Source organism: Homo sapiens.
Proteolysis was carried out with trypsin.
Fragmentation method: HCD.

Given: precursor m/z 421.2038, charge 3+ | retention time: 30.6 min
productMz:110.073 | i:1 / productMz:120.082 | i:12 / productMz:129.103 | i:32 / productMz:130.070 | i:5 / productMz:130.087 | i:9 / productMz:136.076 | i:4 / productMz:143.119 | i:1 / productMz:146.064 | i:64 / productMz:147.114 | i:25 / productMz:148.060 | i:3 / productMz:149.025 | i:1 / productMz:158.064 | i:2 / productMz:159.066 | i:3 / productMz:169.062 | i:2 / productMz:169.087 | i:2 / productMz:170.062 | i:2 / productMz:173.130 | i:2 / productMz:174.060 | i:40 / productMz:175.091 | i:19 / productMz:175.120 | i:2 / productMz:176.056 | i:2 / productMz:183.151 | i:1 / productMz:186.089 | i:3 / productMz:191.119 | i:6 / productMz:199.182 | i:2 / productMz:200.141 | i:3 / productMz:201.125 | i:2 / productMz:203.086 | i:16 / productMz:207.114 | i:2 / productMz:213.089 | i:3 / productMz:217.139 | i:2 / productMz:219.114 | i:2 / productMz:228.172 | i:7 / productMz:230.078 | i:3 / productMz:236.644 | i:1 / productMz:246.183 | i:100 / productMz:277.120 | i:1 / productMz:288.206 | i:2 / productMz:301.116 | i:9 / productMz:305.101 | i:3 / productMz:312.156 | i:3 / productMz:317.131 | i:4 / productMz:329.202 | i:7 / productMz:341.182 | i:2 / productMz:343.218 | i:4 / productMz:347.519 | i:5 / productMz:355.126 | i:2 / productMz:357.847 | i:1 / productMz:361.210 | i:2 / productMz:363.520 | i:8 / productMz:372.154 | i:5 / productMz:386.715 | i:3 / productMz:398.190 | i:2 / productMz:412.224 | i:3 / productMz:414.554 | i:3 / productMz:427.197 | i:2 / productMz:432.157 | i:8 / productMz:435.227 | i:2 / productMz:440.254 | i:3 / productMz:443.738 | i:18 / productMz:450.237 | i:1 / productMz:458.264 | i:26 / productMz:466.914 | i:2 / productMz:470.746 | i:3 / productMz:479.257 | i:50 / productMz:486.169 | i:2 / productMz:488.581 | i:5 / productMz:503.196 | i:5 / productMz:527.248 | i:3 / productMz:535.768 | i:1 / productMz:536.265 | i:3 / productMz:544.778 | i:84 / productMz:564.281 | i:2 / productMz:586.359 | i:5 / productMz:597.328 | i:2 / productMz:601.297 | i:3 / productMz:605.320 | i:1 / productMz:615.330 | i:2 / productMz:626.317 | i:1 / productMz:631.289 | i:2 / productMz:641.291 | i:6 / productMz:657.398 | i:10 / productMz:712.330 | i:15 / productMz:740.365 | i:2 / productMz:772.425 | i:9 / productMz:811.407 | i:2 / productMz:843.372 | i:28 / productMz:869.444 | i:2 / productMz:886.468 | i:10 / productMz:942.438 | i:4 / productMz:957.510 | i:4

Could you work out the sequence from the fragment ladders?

The neutral mass is 1260.590 Da for the 3+ precursor at m/z 421.2038.

From a start of water plus a proton (19.018), the y ions read from the C-terminal end:
y1 147.114: +128.096 = K
y2 246.183: +99.069 = V
y3 361.210: +115.027 = D
y4 458.264: +97.054 = P
y5 586.359: +128.095 = K
y6 657.398: +71.039 = A
y7 772.425: +115.027 = D
y8 886.468: +114.043 = N
y9 957.510: +71.042 = A
The last y ion falls 304.09 short of MH+, which corresponds to a gap of unknown composition

b fragments, read from the N-terminus, starting with one proton (1.007):
b1 174.060: +173.053 = M with the terminal +42.01
b2 305.101: +131.041 = M

The peptide matched here is [Acetyl]-MMANDAKPDVK; its mass is calculated as 1260.584 Da.

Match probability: 99%
Marked peaks:
* 129.10 = y1-H2O
* 130.09 = y1-NH3
* 146.06 = a1
* 147.11 = y1
* 174.06 = b1
* 175.09 = MA-CO internal
* 186.09 = AN internal
* 200.14 = AK internal
* 203.09 = MA internal
* 213.09 = PD internal
* 228.17 = y2-H2O
* 230.08 = ND internal
* 246.18 = y2
* 301.12 = AND internal
* 305.10 = b2
* 312.16 = PDV internal
* 317.13 = MAN internal
* 329.20 = y6²⁺
* 341.18 = KPD internal
* 361.21 = y3
* 363.52 = y10³⁺
* 372.15 = ANDA internal
* 386.72 = y7²⁺
* 412.22 = DAKP internal
* 432.16 = MAND internal
* 435.23 = y8-NH3²⁺
* 440.25 = y4-H2O
* 443.74 = y8²⁺
* 458.26 = y4
* 470.75 = y9-NH3²⁺
* 479.26 = y9²⁺
* 535.77 = y10-H2O²⁺
* 536.27 = y10-NH3²⁺
* 544.78 = y10²⁺
* 586.36 = y5
* 657.40 = y6
* 772.43 = y7
* 869.44 = y8-NH3
* 886.47 = y8
* 957.51 = y9